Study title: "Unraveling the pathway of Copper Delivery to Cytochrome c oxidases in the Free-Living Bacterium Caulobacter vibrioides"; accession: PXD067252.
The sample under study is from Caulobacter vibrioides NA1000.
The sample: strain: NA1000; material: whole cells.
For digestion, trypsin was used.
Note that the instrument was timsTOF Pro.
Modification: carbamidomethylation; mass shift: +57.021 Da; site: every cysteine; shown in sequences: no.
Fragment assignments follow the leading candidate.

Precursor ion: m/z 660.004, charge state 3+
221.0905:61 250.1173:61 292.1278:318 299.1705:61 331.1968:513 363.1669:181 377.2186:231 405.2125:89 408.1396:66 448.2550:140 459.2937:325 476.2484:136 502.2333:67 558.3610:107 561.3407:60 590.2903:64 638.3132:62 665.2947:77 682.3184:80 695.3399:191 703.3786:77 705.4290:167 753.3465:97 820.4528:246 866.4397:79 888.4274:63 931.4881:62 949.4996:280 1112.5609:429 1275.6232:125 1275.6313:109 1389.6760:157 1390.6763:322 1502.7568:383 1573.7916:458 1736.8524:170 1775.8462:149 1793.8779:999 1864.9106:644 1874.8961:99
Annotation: 331.1968 y3 +PSK, 459.2937 y4 +K, 558.3610 y5 +V, 705.4290 y6 +F, 820.4528 y7 +D, 949.4996 y8 +E, 1112.5609 y9 +Y, 1275.6232 y10 +Y, 638.3132 y10 2+, 1389.6760 y11 +N, 695.3399 y11 2+, 1502.7568 y12 +I, 1573.7916 y13 +A, 1736.8524 y14 +Y, 1793.8779 y15 +G, 1864.9106 y16 +A, 405.2125 b4, 476.2484 b5 +A, 703.3786 b7 +IN, 866.4397 b8 +Y, 931.4881 y8-H2O, 1775.8462 y15-H2O, 888.4274 y15-H2O 2+, 377.2186 a4, 448.2550 a5, 221.0905 int GY, 292.1278 int AGY, 299.1705 int AIN, 363.1669 int AGYA, 408.1396 int YED
Best hit: LAGYAINYYEDFVKPSK, firm, 99%
Chemical formula: C94H136N20O27
Calculated monoisotopic mass: 1976.9884 Da
Intensity explained: 87%
Bond coverage: 14 of 16
Protein: Lysine--tRNA ligase (lysS, B8GXH3)
Position in protein: 446-462